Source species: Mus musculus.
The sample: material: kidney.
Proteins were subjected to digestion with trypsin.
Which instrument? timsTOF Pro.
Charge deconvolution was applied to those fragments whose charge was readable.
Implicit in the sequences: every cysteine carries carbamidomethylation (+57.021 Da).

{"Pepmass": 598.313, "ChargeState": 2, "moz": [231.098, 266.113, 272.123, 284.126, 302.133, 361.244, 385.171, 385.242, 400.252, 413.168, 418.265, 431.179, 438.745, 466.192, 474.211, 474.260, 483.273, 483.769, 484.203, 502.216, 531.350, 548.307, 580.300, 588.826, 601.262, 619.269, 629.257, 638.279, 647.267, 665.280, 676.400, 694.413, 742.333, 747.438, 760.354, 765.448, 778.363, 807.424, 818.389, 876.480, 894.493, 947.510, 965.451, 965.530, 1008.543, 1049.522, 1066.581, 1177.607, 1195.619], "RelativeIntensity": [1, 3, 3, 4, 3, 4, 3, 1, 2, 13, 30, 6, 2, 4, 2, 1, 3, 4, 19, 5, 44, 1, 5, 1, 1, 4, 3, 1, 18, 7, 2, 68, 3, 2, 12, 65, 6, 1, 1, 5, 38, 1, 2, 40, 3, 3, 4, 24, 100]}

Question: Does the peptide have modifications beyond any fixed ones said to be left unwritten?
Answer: Modified: yes (hydroxyisobutyrylation on K9).

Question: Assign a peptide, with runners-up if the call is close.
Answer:
  ETAEAYLGK[+86.0368]K 0.90

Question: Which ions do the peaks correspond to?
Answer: 231.098 (b_2), 272.123 (AEA internal), 284.126 (b_3-H2O), 302.133 (b_3), 361.244 (y_2), 385.242 (LGK[+86.0368] internal), 413.168 (b_4-H2O), 418.265 (y_3), 431.179 (b_4), 438.745 (y_7-H2O²⁺), 474.260 (y_8-H2O²⁺), 483.273 (y_8²⁺), 484.203 (b_5-H2O), 502.216 (b_5), 531.350 (y_4), 548.307 (YLGK[+86.0368] internal), 647.267 (b_6-H2O), 665.280 (b_6), 694.413 (y_5), 760.354 (b_7-H2O), 765.448 (y_6), 778.363 (b_7), 876.480 (y_7-H2O), 894.493 (y_7), 947.510 (y_8-H2O), 965.530 (y_8), 1049.522 (b_9), 1066.581 (y_9), 1195.619 (p)

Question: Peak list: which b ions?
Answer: b2, b3, b4, b5, b6, b7 and b9.

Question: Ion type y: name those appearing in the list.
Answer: y2, y3, y4, y5, y6, y7, y8 and y9.